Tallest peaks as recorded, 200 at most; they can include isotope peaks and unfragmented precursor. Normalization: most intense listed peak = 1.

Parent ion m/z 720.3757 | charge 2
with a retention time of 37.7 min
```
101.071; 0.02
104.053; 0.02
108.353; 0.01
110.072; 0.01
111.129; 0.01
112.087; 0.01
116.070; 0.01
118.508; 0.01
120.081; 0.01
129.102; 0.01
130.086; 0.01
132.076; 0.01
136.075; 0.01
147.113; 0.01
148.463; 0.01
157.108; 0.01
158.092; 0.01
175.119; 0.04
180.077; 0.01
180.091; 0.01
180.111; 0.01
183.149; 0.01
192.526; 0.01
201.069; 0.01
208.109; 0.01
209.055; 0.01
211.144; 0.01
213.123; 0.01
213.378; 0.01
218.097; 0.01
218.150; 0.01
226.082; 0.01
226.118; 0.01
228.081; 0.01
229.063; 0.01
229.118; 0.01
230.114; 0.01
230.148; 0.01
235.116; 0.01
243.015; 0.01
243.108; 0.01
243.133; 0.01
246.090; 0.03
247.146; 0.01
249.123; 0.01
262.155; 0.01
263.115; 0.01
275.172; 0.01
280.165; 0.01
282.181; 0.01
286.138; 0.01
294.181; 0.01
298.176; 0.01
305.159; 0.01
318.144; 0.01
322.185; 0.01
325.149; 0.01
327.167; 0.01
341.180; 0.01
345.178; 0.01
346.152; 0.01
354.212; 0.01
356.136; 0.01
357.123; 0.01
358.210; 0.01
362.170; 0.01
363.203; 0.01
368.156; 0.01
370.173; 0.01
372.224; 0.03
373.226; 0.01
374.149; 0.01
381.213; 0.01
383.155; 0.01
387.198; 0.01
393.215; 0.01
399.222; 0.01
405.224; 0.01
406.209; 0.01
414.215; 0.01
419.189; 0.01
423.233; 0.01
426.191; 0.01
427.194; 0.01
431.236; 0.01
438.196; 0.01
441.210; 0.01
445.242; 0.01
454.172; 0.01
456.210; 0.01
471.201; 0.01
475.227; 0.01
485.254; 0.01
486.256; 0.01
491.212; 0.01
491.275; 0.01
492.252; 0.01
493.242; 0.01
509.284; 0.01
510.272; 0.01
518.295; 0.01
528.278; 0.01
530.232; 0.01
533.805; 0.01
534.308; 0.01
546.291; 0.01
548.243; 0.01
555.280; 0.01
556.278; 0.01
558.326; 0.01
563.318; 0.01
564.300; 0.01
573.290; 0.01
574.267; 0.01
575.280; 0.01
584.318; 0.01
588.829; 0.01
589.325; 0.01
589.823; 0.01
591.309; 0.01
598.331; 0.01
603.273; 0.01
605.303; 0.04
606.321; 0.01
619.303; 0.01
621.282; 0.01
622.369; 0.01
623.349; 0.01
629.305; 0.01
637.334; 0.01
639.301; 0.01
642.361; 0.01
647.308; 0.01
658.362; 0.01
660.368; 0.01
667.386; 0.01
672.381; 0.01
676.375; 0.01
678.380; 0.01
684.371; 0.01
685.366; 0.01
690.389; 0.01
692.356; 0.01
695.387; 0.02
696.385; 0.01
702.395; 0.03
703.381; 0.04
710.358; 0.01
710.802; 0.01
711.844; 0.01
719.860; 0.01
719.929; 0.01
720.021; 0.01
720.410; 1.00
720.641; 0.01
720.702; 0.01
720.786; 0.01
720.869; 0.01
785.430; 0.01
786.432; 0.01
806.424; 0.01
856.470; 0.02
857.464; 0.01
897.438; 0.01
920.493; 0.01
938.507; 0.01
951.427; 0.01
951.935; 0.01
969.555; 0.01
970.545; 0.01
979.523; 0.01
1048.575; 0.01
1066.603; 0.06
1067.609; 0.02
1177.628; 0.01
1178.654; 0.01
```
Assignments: 1066.603 [y(10)]; 372.224 [y(4)]; 246.090 [b(2)]; 1067.609 [y(10) isotope]; 101.071 [immonium Q]; 695.387 [internal PLAYIH]; 104.053 [immonium M]; 856.470 [y(8)]; 374.149 [b(3)]; 785.430 [y(7)]; 509.284 [y(5)]; 129.102 [y(1)-H2O]; 357.123 [b(3)-NH3]; 969.555 [y(9)]; 622.369 [y(6)]; 229.063 [b(2)-NH3]; 533.805 [y(10)++]; 110.072 [immonium H]; 1177.628 [y(11)-NH3]; 373.226 [y(4) isotope]; 786.432 [y(7) isotope]; 696.385 [internal PLAYIH isotope]; 485.254 [internal AYIH]; 147.113 [y(1)]; 393.215 [y(7)++]; 445.242 [internal PLAY]; 558.326 [internal PLAYI]; 282.181 [internal PLA]; 226.118 [internal PGA]; 346.152 [a(3)]; 136.075 [immonium Y]; 414.215 [internal YIH]; 354.212 [y(4)-H2O]; 534.308 [y(10)++ isotope]; 275.172 [y(3)]; 486.256 [internal AYIH isotope]; 130.086 [y(1)-NH3]; 218.097 [a(2)]; 471.201 [b(4)]; 356.136 [b(3)-H2O]; 405.224 [internal IHPG]; 228.081 [b(2)-H2O]; 218.150 [y(2)]; 454.172 [b(4)-NH3]; 492.252 [y(5)-NH3]
Proposed sequence: MNQPLAYIHPGAK
Certainty: secure
Mods: none
Formula: C65H102N18O17S
Share of listed intensity explained: 19%
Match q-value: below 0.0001
Order taken from the database: M1-N2

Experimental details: The biological source of the sample is Maribacter sp. MAR_2009_72. Conditions of this sample: strain: MAR_2009_72 (DSM 29384); material: cells; medium: HaHa_100V with 0.3 g/L casamino acids; treatment: galactose; dose: 2 g/L; time: harvest at OD600 0.25. For digestion, trypsin was used. How were the spectra acquired? On Q Exactive HF, using HCD.